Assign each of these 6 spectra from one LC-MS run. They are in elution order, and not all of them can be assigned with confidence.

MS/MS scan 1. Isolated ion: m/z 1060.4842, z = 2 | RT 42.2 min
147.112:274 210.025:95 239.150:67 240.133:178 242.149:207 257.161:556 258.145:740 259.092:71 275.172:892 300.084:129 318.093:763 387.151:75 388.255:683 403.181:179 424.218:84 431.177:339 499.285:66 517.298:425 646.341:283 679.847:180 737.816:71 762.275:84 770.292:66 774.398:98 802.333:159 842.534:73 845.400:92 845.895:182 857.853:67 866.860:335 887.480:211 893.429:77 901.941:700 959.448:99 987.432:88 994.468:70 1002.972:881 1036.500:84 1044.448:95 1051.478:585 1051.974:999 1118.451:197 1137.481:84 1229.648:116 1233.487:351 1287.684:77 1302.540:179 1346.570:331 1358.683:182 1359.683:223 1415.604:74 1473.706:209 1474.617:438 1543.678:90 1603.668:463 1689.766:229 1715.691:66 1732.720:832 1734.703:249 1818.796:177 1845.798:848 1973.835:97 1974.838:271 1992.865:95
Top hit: N(+0.98)SDISEDEARDLQEEIQK [near certain]
Cleavages seen: 15 of 17
Residues whose order the peaks leave open: S5-E6, A9-R10
Peak labels:
ion	m/z
y(1)	147.112
int(LQ)	242.149
y(2)-H2O	257.161
y(2)-NH3	258.145
int(EE)	259.092
y(2)	275.172
b(3)-H2O	300.084
b(3)	318.093
int(QEE)	387.151
y(3)	388.255
a(4)	403.181
b(4)	431.177
y(4)-H2O	499.285
y(4)	517.298
y(5)	646.341
y(11)++	679.847
b(13)++	737.816
b(7)	762.275
y(6)	774.398
b(14)++	802.333
y(14)++	845.400
y(14)++ iso1	845.895
b(15)-H2O++	857.853
b(15)++	866.860
y(7)	887.480
y(15)-NH3++	893.429
y(15)++	901.941
y(16)++	959.448
b(17)++	987.432
y(17)++	1002.972
parent-H2O++	1051.478
parent-NH3++	1051.974
b(10)	1118.451
y(10)	1229.648
b(11)	1233.487
b(12)	1346.570
y(11)	1358.683
y(11) iso1	1359.683
y(12)	1473.706
b(13)	1474.617
b(14)	1603.668
b(15)-NH3	1715.691
b(15)	1732.720
b(16)	1845.798

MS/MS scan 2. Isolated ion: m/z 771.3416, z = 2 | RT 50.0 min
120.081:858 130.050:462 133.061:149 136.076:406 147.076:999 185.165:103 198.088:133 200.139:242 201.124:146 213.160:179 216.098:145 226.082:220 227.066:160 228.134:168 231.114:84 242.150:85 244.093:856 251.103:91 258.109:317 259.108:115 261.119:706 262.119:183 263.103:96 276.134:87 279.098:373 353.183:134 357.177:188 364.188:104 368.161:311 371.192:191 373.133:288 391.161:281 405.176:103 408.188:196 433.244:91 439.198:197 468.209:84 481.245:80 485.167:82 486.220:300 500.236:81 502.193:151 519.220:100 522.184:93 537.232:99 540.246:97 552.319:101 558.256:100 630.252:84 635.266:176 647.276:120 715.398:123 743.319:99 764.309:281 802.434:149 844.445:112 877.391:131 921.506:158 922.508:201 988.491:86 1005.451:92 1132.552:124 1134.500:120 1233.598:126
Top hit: YDIN(+0.98)QEIQEFNQ [likely]; YDINQ(+0.98)EIQEFNQ [long shot]
Peak labels (first sequence):
ion	m/z
immonium F	120.081
y(1)-NH3	130.050
immonium Y	136.076
y(1)	147.076
int(IQ)	242.150
y(2)-NH3	244.093
a(2)	251.103
int(QE)	258.109
y(2)	261.119
int(FN)	262.119
b(2)	279.098
int(QEI-H2O)	353.183
int(IN(+0.98)Q)	357.177
a(3)	364.188
int(QEI)	371.192
int(N(+0.98)QE)	373.133
y(3)-NH3	391.161
int(QEF)	405.176
y(3)	408.188
int(IN(+0.98)QE)	486.220
int(EIQE)	500.236
y(4)-H2O	519.220
y(4)	537.232
b(5)	635.266
y(5)-H2O	647.276
b(6)	764.309
b(7)	877.391
b(8)	1005.451
b(9)	1134.500

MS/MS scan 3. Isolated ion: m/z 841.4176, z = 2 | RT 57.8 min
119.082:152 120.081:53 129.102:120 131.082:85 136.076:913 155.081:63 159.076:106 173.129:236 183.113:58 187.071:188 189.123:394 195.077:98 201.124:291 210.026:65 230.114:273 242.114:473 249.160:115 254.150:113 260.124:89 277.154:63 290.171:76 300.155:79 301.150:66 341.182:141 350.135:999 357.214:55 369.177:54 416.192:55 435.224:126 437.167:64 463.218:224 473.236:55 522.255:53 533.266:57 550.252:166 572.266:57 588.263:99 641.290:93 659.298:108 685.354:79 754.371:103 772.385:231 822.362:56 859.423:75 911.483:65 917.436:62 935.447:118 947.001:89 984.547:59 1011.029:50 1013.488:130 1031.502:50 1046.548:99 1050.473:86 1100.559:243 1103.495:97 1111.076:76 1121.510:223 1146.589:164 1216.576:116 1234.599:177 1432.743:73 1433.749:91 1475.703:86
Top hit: GEYLSGSQLDALSATVA [near certain]
Cleavages seen: 11 of 16
Cleavage: one end was not made by the enzyme
Residues whose order the peaks leave open: G1-E2, G6-Q8, S13-A14, V16-A17
Peak labels:
ion	m/z
immonium Y	136.076
a(2)	159.076
int(LS-CO)	173.129
int(LS-H2O)	183.113
b(2)	187.071
y(2)	189.123
int(LS)	201.124
int(SAT-H2O)	242.114
int(YL-CO)	249.160
int(SAT)	260.124
int(YL)	277.154
y(3)	290.171
int(LDA)	300.155
b(3)	350.135
a(4)	435.224
b(4)	463.218
a(5)	522.255
b(5)	550.252
b(8)	822.362
b(9)-H2O	917.436
b(9)	935.447
b(10)	1050.473
b(11)-H2O	1103.495
b(11)	1121.510
b(12)-H2O	1216.576
b(12)	1234.599
b(15)-H2O	1475.703

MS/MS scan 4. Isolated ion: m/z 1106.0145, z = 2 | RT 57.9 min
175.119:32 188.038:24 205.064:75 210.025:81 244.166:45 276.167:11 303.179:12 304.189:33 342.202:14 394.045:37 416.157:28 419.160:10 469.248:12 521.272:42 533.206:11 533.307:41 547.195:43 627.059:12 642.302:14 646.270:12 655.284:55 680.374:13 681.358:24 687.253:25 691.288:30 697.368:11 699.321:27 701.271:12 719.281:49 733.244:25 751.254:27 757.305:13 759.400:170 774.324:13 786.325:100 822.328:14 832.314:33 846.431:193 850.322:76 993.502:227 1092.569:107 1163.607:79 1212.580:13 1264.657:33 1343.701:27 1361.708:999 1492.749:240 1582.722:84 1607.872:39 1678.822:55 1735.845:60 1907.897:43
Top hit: GM(+15.99)VN(+0.98)GGWMPTAVFSPESGITR [near certain]
Cleavages seen: 16 of 20
Residues whose order the peaks leave open: G1-M2, P15-E16, S17-I19
Peak labels:
ion	m/z
y(1)	175.119
b(2)	205.064
y(2)	276.167
int(N(+0.98)GGW)	416.157
b(4)	419.160
b(6)	533.206
y(5)	533.307
b(7)-CH4SO	655.284
y(13)++	681.358
a(7)	691.288
b(7)-H2O	701.271
b(7)	719.281
y(7)	759.400
b(8)-CH4SO	786.325
a(8)	822.328
b(8)-H2O	832.314
y(8)	846.431
b(8)	850.322
y(9)	993.502
y(10)	1092.569
y(11)	1163.607
y(12)	1264.657
y(13)-H2O	1343.701
y(13)	1361.708
y(14)	1492.749
y(15)	1678.822
y(16)	1735.845
y(18)	1907.897

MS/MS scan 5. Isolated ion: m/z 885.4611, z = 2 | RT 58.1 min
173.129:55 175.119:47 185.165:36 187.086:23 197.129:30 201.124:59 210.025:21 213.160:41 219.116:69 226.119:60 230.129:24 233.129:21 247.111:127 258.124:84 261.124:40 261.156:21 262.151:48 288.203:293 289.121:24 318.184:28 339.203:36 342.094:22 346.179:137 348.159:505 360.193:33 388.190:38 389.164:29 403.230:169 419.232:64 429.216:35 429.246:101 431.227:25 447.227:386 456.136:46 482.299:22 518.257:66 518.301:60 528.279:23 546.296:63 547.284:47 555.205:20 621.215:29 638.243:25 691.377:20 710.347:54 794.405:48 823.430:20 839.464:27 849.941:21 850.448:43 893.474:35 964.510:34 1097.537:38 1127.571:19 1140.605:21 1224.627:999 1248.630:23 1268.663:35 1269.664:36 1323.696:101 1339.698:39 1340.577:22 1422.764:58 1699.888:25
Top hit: SIM(+15.99)VVPYAVYLN(+0.98)DIR [near certain]
Cleavages seen: 12 of 14
Residues whose order the peaks leave open: S1-I2, Y10-L11
Peak labels:
ion	m/z
a(2)	173.129
y(1)	175.119
int(VP)	197.129
b(2)	201.124
int(M(+15.99)V-CO)	219.116
int(PY-CO)	233.129
int(M(+15.99)V)	247.111
int(PY)	261.124
y(2)	288.203
int(M(+15.99)VV)	346.179
b(3)	348.159
int(IM(+15.99)V)	360.193
y(3)	403.230
a(4)	419.232
b(4)-H2O	429.216
int(VPYA)	431.227
b(4)	447.227
b(5)-CH4SO	482.299
y(4)	518.257
a(5)	518.301
b(5)	546.296
y(6)	794.405
y(7)	893.474
y(8)	964.510
y(9)	1127.571
y(10)	1224.627
y(11)	1323.696
y(12)	1422.764

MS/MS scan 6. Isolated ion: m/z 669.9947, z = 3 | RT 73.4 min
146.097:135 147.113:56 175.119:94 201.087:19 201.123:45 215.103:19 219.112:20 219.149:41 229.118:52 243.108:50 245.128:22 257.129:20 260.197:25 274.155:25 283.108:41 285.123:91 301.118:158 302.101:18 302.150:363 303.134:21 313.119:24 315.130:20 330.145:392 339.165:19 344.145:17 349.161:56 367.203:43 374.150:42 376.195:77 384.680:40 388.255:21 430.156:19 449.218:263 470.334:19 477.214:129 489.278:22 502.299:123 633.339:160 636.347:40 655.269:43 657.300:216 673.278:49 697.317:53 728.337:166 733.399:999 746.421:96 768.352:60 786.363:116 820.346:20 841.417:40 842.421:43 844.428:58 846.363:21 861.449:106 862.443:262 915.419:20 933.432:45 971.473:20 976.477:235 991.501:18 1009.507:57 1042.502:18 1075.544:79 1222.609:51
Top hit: IN(+0.98)ADQATAFVDDLMNQIK [near certain]
Cleavages seen: 11 of 17
Residues whose order the peaks leave open: I1-N2, A3-A8
Peak labels:
ion	m/z
y(1)	147.113
a(2)	201.123
b(2)	229.118
y(2)	260.197
int(ADQ)	315.130
int(DDL)	344.145
int(MNQ)	374.150
y(3)	388.255
int(N(+0.98)ADQ)	430.156
y(4)	502.299
y(5)	633.339
b(7)-H2O	697.317
y(6)	746.421
b(8)-H2O	768.352
b(8)	786.363
y(7)-NH3	844.428
y(7)	861.449
b(9)-H2O	915.419
b(9)	933.432
y(8)	976.477
y(9)	1075.544
y(10)	1222.609

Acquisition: The biological material was derived from Synechocystis sp. PCC 6803 substr. GT-I. Experimental condition: strain: PCC 6803 substrain GT-I; material: cells; medium: BG-11; setting: turbidostat photobioreactor, artificial day-night light regime, 7% CO2. The digestion used trypsin. MS2 spectra: HCD, acquired on Q Exactive HF.